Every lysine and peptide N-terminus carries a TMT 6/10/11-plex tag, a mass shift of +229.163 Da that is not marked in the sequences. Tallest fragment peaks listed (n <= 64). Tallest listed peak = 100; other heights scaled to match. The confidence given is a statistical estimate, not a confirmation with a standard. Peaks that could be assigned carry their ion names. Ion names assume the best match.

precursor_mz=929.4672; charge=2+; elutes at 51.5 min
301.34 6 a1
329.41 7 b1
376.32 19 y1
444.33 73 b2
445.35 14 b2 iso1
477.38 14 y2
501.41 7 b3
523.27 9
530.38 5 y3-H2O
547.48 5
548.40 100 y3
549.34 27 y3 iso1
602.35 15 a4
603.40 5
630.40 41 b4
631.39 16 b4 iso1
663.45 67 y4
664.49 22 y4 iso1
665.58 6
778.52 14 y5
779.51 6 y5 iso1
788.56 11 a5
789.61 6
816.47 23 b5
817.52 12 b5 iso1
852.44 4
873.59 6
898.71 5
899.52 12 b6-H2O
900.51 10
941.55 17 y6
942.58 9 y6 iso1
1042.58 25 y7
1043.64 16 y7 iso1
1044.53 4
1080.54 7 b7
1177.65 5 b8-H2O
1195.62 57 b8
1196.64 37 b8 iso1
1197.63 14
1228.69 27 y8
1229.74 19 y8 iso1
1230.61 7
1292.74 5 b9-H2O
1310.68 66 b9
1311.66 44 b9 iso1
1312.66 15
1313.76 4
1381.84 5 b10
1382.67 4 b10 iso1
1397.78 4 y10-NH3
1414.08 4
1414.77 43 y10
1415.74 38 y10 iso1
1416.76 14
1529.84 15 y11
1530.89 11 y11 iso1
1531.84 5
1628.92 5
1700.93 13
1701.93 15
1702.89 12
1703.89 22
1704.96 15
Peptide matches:
* VDGEWTYDDATK: firm
Chemical formula: C77[13C]8H126N16[15N]2O28
Monoisotopic mass: 1856.9198 Da
Precursor mass error: +0.0 ppm
Protein: Immunoglobulin G-binding protein G (spg, P06654)
Residues: 265-276
Taxon: Streptococcus sp.
Observed mass: 1856.920 Da

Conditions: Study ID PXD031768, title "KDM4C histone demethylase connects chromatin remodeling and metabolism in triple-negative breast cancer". Source organism: Homo sapiens. Sample details: extract: KDM4C chromatin immunoprecipitation (RIME). Enzyme: trypsin. Fragmentation was carried out by CID, with LTQ Orbitrap Velos as the instrument. Fragment tolerance: 0.5 m/z.